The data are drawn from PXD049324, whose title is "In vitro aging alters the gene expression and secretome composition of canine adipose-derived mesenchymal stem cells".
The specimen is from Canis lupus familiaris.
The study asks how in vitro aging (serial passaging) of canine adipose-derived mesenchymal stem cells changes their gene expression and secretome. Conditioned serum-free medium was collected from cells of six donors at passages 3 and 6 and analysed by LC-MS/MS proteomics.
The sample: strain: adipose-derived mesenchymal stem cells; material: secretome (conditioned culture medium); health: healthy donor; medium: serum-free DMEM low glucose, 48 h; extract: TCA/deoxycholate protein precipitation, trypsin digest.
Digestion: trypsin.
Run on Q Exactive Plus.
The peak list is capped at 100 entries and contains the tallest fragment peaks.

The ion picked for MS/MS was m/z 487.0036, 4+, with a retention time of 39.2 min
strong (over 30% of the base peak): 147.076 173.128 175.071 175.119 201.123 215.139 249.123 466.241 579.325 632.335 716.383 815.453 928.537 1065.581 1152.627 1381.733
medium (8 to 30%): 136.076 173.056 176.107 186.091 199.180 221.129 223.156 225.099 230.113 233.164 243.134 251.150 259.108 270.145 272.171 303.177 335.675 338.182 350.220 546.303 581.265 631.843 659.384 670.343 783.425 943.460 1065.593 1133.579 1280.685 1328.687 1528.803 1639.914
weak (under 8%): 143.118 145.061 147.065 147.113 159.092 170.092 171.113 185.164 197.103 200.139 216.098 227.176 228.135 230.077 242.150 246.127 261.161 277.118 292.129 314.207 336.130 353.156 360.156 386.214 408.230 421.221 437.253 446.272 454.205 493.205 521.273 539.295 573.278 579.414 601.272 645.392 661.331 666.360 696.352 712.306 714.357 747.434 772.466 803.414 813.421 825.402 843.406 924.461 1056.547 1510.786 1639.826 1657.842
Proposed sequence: SSLEFTQSHLVHLYQR
Match confidence: 99%
Elemental formula: C87H133N25O26; Theoretical neutral mass: 1943.9854 Da; Matched intensity: 71%; Backbone bonds with an ion: 14 of 15; Protein: Carboxypeptidase (SCPEP1, A0A8C0MW29); Order not shown by the fragments: none
Annotation: 136.076 Y immonium | 147.076 a2 | 173.128 int. SL-CO | 175.071 b2 | 175.119 y1 | 197.103 int. SH-CO | 201.123 int. SL | 215.139 int. LE-CO | 216.098 int. QS | 221.129 int. FT-CO | 223.156 int. HL-CO | 225.099 int. SH | 230.113 int. TQ | 243.134 int. LE | 249.123 int. FT | 251.150 int. HL | 259.108 int. EF-H2O | 270.145 b3-H2O | 277.118 int. EF | 292.129 int. YQ | 303.177 y2 | 338.182 int. SHL | 350.220 int. HLV | 353.156 int. QSH | 408.230 y6++ | 437.253 int. SHLV | 454.205 int. TQSH | 466.241 y3 | 579.325 y4 | 631.843 y10-H2O++ | 632.335 y10-NH3++ | 716.383 y5 | 815.453 y6 | 928.537 y7 | 1065.593 y8 | 1152.627 y9 | 1280.685 y10 | 1381.733 y11 | 1510.786 y12-H2O | 1528.803 y12 | 1639.826 y13-H2O | 1657.842 y13